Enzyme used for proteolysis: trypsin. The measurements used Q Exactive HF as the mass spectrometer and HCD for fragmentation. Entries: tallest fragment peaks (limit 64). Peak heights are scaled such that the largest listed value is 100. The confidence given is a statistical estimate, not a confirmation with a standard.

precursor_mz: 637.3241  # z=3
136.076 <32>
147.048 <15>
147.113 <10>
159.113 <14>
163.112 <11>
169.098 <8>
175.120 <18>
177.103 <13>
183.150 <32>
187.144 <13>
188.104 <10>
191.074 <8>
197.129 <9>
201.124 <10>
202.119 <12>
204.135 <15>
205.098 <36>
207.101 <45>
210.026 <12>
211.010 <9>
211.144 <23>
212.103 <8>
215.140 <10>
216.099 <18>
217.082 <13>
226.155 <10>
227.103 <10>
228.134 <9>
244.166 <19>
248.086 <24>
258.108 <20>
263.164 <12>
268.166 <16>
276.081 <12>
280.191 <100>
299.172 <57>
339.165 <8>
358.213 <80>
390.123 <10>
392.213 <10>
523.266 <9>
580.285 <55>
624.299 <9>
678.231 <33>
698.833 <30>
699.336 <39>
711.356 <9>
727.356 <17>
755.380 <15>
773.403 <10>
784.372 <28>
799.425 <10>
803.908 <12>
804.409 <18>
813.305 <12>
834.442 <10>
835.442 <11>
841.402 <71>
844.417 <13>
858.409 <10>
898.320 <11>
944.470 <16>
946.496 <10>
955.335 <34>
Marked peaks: none made
Leading candidate: unassigned
Measured neutral mass: 1908.950 Da